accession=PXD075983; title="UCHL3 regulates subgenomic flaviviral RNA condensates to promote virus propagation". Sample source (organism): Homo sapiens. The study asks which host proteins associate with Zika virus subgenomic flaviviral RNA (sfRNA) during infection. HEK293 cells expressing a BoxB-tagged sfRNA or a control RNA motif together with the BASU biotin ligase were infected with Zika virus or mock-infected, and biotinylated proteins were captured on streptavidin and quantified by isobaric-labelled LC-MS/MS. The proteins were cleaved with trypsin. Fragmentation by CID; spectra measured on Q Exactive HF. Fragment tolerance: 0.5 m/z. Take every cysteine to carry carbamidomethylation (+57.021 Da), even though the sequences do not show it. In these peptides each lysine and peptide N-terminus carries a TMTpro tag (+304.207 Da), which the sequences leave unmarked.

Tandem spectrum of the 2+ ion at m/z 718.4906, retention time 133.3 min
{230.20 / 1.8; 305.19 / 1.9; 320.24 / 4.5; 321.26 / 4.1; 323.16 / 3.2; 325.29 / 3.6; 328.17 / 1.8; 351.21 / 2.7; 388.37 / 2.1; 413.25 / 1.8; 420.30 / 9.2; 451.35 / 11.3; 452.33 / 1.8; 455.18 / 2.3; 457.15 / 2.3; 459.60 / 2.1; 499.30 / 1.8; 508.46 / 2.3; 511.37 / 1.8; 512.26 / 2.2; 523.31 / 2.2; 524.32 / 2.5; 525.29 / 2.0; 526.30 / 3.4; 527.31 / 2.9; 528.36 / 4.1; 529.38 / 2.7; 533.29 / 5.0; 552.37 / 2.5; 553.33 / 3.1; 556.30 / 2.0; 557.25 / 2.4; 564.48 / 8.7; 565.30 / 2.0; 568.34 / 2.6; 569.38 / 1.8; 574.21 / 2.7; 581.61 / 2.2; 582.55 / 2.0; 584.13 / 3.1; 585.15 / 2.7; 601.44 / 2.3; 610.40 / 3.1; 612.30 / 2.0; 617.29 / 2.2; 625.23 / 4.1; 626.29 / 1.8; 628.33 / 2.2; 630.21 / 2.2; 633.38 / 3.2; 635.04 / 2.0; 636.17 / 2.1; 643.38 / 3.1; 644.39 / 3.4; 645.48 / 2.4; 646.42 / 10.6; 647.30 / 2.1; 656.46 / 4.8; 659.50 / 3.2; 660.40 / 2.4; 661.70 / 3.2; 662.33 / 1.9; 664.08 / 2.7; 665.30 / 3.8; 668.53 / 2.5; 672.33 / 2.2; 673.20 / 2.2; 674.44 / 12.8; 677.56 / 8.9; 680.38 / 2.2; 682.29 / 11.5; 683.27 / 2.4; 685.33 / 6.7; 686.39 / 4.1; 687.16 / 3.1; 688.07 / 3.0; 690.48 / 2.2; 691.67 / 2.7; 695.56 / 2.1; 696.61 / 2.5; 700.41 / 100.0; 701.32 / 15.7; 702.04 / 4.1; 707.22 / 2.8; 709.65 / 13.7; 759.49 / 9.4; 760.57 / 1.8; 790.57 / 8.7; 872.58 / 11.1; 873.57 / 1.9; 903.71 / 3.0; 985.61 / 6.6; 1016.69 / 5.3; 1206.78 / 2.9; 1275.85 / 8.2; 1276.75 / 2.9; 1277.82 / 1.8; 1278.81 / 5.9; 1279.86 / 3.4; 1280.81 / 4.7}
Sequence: DILLILK [90%] or DLILLIK [5%] or DLLLLLK [5%]
Leucine and isoleucine cannot be told apart here.
Chemical formula: C56[13C]14H124N10[15N]4O16; Theoretical neutral mass: 1434.9671 Da; Share of listed intensity explained: 26%; Bond coverage: 6 of 6; Neutral mass: 1434.967 Da; Order taken from the database: none
Ions assigned (best match): 420.30 is b1; 451.35 is y1; 452.33 is y1 isotope; 533.29 is b2; 564.48 is y2; 565.30 is y2 isotope; 628.33 is b3-H2O; 646.42 is b3; 647.30 is b3 isotope; 659.50 is y3-H2O; 677.56 is y3; 709.65 is parent-H2O++; 759.49 is b4; 760.57 is b4 isotope; 790.57 is y4; 872.58 is b5; 873.57 is b5 isotope; 903.71 is y5; 985.61 is b6; 1016.69 is y6